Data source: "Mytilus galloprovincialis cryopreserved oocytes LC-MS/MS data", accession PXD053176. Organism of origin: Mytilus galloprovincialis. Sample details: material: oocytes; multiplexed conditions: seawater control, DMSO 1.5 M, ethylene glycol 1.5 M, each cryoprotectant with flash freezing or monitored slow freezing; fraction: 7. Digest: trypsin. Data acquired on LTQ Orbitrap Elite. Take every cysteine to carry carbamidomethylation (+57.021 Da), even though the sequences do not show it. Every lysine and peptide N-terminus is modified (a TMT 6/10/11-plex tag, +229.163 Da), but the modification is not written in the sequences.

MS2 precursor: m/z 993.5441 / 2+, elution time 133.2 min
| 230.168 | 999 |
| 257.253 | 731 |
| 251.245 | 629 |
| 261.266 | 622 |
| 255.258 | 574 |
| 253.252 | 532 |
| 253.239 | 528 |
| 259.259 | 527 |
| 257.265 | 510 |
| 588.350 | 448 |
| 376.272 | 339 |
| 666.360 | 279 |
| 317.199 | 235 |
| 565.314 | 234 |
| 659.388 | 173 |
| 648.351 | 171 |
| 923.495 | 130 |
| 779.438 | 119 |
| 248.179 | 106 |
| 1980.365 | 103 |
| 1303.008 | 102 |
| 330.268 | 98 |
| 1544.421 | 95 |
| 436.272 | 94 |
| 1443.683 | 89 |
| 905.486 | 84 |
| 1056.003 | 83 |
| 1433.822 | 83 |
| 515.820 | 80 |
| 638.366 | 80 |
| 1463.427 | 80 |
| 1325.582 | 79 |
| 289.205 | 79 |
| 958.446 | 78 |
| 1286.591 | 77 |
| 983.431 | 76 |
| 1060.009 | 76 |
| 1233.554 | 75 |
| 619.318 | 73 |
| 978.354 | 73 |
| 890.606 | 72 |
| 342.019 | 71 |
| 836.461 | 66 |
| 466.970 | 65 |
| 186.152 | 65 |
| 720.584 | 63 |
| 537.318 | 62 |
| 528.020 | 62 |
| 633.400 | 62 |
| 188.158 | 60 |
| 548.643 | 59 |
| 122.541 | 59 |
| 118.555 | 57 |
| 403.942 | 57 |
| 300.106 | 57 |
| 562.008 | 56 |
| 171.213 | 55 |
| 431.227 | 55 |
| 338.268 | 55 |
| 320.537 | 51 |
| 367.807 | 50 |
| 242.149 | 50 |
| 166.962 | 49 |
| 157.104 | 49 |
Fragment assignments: {"230.168": "cleaved tag", "289.205": "a1", "317.199": "b1", "376.272": "y1", "436.272": "a2", "537.318": "a3", "565.314": "b3", "588.350": "y3", "638.366": "a4", "648.351": "b4-H2O", "659.388": "y4", "666.360": "b4", "779.438": "b5", "836.461": "b6", "905.486": "b7-H2O", "923.495": "b7"}
Leading candidate: SFTTIGSLQYAPDK, probability 99%
Molecular formula: C85[13C]8H146N18[15N]2O27; Calculated monoisotopic mass: 1985.0875 Da; Bond coverage: 9 of 13; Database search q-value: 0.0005; From protein: VWFD domain-containing protein (MGAL_10B092382A, A0A8B6HNF8); Organism: Mytilus galloprovincialis; Observed mass: 1985.074 Da; Order not fixed by the main ion series: F2-T3, L8-Y10, P12-D13